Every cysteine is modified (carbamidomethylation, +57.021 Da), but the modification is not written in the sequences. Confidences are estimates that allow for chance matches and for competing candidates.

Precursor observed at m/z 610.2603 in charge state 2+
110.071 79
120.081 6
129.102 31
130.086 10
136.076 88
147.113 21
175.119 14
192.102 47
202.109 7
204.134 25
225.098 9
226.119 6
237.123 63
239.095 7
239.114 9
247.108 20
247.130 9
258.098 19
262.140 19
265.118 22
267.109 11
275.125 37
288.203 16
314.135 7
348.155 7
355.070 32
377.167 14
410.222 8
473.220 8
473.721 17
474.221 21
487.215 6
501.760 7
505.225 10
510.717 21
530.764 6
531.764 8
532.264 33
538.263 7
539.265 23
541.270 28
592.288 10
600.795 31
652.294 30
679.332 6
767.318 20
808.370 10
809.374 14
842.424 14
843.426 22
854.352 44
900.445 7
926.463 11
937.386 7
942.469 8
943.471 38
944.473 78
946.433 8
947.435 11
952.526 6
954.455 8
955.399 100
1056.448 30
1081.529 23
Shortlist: {"YTTSDFQDDK": "very high"}
Mods: none
Formula: C52H74N12O22
Calculated mass: 1218.5041 Da
Mass error: +1.6 ppm
Explained intensity: 40%
Bonds covered: 9 of 9
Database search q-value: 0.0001
Species: Mus musculus
Interpreted peaks: y8 (955.399), imm(Y) (136.076), a2 (237.123), y7 (854.352), y1-H2O (129.102), y9 (1056.448), y5 (652.294), b2 (265.118), y1 (147.113), y6 (767.318), b2-H2O (247.108), y2 (262.140), y3 (377.167), y4 (505.225), y1-NH3 (130.086), y8-H2O (937.386), b3-H2O (348.155), imm(F) (120.081), y4-H2O (487.215)

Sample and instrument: Source organism: Mus musculus. Sample conditions: strain: Min6; material: pancreatic beta cell line cells; treatment: anti-Flag pull-down; extract: Flag immunoprecipitation eluate. Digestion was done with trypsin. Mass spectrometer: Orbitrap Fusion Lumos. Fragmentation method: HCD.